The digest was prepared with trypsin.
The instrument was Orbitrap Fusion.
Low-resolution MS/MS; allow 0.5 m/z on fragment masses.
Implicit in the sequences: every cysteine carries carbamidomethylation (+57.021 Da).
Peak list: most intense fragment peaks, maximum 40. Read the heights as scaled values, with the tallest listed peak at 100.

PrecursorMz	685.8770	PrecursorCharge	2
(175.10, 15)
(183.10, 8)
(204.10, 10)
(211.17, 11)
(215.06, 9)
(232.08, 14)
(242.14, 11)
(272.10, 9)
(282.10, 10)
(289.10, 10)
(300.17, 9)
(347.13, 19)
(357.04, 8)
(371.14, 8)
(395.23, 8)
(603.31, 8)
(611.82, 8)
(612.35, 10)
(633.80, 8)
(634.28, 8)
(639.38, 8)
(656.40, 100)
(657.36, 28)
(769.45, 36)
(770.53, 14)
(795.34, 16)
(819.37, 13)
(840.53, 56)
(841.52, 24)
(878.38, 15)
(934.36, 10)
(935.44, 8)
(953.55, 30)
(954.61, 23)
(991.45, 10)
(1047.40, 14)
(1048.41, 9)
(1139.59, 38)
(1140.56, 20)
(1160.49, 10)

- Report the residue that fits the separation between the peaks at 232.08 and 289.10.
  The step is 57.02; glycine (G) has residue mass 57.02 and matches it.

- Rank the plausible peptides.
  ACGELAIPIALSR
Confidence in the match: secure

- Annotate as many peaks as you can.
  656.40 is y6 | 840.53 is y8 | 1139.59 is y11 | 769.45 is y7 | 953.55 is y9 | 657.36 is y6 13C | 841.52 is y8 13C | 954.61 is y9 13C | 1140.56 is y11 13C | 175.10 is y1 | 232.08 is b2 | 770.53 is y7 13C | 204.10 is a2 | 289.10 is b3 | 272.10 is b3-NH3 | 639.38 is y6-NH3 | 357.04 is y3-H2O

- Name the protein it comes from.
  DUF1092 family protein (Tery_4728, Q10VN5), residues 90 to 102.

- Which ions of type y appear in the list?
  y1, y6, y7, y8, y9 and y11.

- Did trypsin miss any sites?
  Count: 0.

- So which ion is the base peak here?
  You are looking at y6 at m/z 656.40, which corresponds to the last 6 residues (PIALSR), charge 1+.